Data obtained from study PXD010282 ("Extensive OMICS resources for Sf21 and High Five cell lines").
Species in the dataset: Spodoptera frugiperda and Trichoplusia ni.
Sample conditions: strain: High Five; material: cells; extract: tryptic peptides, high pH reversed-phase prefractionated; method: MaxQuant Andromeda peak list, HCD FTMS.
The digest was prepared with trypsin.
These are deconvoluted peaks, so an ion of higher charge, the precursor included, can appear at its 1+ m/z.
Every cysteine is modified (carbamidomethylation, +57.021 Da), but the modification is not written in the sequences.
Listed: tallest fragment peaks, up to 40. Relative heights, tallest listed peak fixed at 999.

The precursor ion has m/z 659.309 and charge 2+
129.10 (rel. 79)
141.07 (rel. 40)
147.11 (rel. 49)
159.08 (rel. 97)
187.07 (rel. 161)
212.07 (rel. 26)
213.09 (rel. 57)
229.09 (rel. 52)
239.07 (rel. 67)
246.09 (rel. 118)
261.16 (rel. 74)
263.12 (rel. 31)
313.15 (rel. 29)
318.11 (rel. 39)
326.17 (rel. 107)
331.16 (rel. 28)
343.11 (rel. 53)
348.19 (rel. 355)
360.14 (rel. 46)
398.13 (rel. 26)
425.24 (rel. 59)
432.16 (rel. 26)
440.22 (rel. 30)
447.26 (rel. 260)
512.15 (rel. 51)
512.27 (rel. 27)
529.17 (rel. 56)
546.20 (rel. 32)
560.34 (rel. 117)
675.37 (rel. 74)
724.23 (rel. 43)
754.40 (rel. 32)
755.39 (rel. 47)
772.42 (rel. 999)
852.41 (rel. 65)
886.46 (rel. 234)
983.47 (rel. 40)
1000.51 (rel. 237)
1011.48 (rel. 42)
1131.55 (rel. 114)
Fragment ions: 147.11 = y1, 261.16 = y2, 348.19 = y3, 447.26 = y4, 560.34 = y5, 675.37 = y6, 772.42 = y7, 886.46 = y8, 1000.51 = y9, 1131.55 = y10, 187.07 = b2, 318.11 = b3, 432.16 = b4, 546.20 = b5, 129.10 = y1-H2O, 331.16 = y3-NH3, 754.40 = y7-H2O, 755.39 = y7-NH3, 529.17 = b5-NH3, 159.08 = a2, 213.09 = internal PD, 229.09 = internal NN, 246.09 = internal MN, 326.17 = internal PDI, 360.14 = internal MNN, 425.24 = internal PDIV, 440.22 = internal NPDI, 512.27 = internal PDIVS
Likeliest peptide: GEMNNPDIVSNK
Reliability: 0.99
Lower-ranked matches: nothing close
PTMs: none | Monoisotopic mass: 1316.6031 Da | Intensity explained: 88% | Neutral mass: 1316.603 Da